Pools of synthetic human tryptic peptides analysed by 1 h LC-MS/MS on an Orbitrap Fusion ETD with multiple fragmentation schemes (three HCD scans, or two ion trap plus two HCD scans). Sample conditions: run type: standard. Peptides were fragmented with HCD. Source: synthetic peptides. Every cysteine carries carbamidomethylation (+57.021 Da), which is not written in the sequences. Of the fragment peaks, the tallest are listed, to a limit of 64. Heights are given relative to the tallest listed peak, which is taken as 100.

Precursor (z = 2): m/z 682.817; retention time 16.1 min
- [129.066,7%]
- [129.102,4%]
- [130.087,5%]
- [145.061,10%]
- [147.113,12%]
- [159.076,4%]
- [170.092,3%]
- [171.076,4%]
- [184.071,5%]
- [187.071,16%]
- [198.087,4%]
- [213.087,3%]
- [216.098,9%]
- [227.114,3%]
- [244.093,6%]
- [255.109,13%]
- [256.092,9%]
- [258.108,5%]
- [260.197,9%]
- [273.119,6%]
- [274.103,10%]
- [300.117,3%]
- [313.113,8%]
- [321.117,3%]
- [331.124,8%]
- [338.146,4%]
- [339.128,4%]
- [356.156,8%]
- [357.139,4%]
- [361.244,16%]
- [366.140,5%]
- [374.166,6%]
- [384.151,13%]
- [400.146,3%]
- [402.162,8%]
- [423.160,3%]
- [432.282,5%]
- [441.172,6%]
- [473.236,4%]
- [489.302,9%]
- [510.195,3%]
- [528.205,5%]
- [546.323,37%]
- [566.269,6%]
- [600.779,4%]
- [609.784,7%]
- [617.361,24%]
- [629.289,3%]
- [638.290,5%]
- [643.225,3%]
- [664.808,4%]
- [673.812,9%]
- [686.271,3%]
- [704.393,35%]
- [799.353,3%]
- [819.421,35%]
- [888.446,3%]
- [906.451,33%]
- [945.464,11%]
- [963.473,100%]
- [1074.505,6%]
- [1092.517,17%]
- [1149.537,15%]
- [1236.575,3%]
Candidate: AGSGEGSDSAGGATLK (confidence 99%)
Modifications: none
Chemical formula: C53H89N17O25
Order not fixed by the main ion series: A1-G2
What each peak is:
- [129.066,7%] = b2
- [129.102,4%] = y1-H2O
- [130.087,5%] = y1-NH3
- [145.061,10%] = GS internal
- [147.113,12%] = y1
- [159.076,4%] = SA internal
- [170.092,3%] = unassigned
- [171.076,4%] = unassigned
- [184.071,5%] = unassigned
- [187.071,16%] = GE internal
- [198.087,4%] = b3-H2O
- [213.087,3%] = unassigned
- [216.098,9%] = b3
- [227.114,3%] = unassigned
- [244.093,6%] = GEG internal
- [255.109,13%] = b4-H2O
- [256.092,9%] = SGE-H2O internal
- [258.108,5%] = unassigned
- [260.197,9%] = y2
- [273.119,6%] = b4
- [274.103,10%] = SGE internal
- [300.117,3%] = unassigned
- [313.113,8%] = unassigned
- [321.117,3%] = unassigned
- [331.124,8%] = GSGE internal
- [338.146,4%] = unassigned
- [339.128,4%] = unassigned
- [356.156,8%] = unassigned
- [357.139,4%] = unassigned
- [361.244,16%] = y3
- [366.140,5%] = unassigned
- [374.166,6%] = a5
- [384.151,13%] = b5-H2O
- [400.146,3%] = unassigned
- [402.162,8%] = b5
- [423.160,3%] = unassigned
- [432.282,5%] = y4
- [441.172,6%] = b6-H2O
- [473.236,4%] = y11-H2O^2+
- [489.302,9%] = y5
- [510.195,3%] = unassigned
- [528.205,5%] = b7-H2O
- [546.323,37%] = y6
- [566.269,6%] = y13-H2O^2+
- [600.779,4%] = unassigned
- [609.784,7%] = y14-H2O^2+
- [617.361,24%] = y7
- [629.289,3%] = unassigned
- [638.290,5%] = y15-H2O^2+
- [643.225,3%] = b8-H2O
- [664.808,4%] = unassigned
- [673.812,9%] = p-H2O^2+
- [686.271,3%] = unassigned
- [704.393,35%] = y8
- [799.353,3%] = unassigned
- [819.421,35%] = y9
- [888.446,3%] = y10-H2O
- [906.451,33%] = y10
- [945.464,11%] = y11-H2O
- [963.473,100%] = y11
- [1074.505,6%] = y12-H2O
- [1092.517,17%] = y12
- [1149.537,15%] = y13
- [1236.575,3%] = y14